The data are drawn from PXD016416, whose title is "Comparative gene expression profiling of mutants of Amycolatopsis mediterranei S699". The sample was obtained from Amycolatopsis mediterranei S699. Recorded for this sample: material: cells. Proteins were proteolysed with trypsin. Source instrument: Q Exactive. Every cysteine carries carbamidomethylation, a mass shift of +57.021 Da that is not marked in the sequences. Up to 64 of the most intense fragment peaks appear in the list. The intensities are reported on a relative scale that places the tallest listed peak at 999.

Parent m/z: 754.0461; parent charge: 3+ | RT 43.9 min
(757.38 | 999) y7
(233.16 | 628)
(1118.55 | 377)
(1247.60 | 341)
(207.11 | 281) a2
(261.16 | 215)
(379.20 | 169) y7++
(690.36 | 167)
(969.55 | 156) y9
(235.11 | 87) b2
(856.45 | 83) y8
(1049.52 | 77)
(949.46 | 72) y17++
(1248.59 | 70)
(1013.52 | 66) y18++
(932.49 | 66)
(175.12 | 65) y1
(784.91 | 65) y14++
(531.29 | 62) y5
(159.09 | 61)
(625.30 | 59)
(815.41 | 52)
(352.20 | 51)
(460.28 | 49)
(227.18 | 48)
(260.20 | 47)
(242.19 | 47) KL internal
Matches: {"YAQDDVLNEDKLVPEGIEGR": "probable"}
PTMs: none | Formula: C97H154N26O36 | Monoisotopic mass: 2259.1019 Da | Bond coverage: 8 of 19 | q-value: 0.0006 | From protein: Inosine-5'-monophosphate dehydrogenase (guaB, A0A9R0NRH9) | Position in protein: 418-437 | Organism: Amycolatopsis mediterranei
Probably co-isolated: FLEGEELTEAEIK (2+), giving 260.20 -> y2, 261.16 -> b2, 460.28 -> y4, 932.49 -> y8, 1118.55 -> y10, 1247.60 -> y11